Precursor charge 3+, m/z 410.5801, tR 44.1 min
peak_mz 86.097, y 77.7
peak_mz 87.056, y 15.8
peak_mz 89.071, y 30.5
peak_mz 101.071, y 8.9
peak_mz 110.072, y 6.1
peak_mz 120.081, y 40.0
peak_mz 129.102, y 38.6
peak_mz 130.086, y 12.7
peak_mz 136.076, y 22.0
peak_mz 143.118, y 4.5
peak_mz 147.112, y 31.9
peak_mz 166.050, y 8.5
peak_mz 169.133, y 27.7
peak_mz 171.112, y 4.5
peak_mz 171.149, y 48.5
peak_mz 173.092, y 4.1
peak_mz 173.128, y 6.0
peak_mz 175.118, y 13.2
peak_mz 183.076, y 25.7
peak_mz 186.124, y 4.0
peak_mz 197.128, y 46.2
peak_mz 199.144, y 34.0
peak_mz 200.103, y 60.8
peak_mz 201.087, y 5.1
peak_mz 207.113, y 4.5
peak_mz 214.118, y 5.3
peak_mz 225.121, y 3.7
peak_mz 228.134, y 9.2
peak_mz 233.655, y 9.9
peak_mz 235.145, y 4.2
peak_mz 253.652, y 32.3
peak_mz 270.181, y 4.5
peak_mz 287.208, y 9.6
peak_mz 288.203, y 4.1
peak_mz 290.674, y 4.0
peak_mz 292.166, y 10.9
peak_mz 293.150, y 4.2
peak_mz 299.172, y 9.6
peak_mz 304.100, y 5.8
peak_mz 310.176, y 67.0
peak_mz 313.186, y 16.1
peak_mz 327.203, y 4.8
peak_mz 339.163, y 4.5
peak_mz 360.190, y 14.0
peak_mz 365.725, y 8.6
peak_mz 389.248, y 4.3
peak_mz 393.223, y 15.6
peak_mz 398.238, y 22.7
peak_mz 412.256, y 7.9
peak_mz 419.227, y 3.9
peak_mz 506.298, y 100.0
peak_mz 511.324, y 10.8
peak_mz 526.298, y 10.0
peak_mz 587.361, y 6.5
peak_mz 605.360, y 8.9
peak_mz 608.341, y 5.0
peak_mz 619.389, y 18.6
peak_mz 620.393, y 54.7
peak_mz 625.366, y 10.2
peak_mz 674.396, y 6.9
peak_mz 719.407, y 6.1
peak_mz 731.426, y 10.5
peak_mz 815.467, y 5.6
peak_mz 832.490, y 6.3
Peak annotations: 86.097 imm L/I; 87.056 imm N; 101.071 imm Q; 129.102 y1-H2O; 130.086 y1-NH3; 136.076 imm Y; 143.118 int(VA-CO); 147.112 y1; 169.133 int(VP-CO); 171.112 int(VA); 171.149 a2; 186.124 int(NV-CO); 197.128 int(VP); 199.144 b2; 200.103 int(AQ); 214.118 int(NV); 228.134 int(LN); 253.652 y4^2+; 270.181 b3; 292.166 y2-H2O; 293.150 y2-NH3; 299.172 int(VAQ); 310.176 y2; 313.186 int(AQL); 327.203 int(LNV); 360.190 int(PVY); 398.238 b4; 412.256 int(VAQL); 506.298 y4; 511.324 b5; 605.360 y5; 608.341 b6-NH3; 625.366 b6; 719.407 y6; 815.467 y7-NH3; 832.490 y7
Candidates:
* VVAQLNVPVYK 0.99
Mods: none; Chemical formula: C58H96N14O15; Error: +0.4 ppm; Backbone bonds with an ion: 8 of 10; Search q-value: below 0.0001; Precursor neutral mass: 1228.718 Da; Residues whose order the peaks leave open: P8-V9

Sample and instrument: Species: Maribacter sp. MAR_2009_72. Conditions of this sample: strain: MAR_2009_72 (DSM 29384); material: cells; medium: HaHa_100V with 0.3 g/L casamino acids; treatment: galactose; dose: 2 g/L; time: harvest at OD600 0.25. Digestion was done with trypsin. Note that the data were acquired on Q Exactive HF with HCD fragmentation.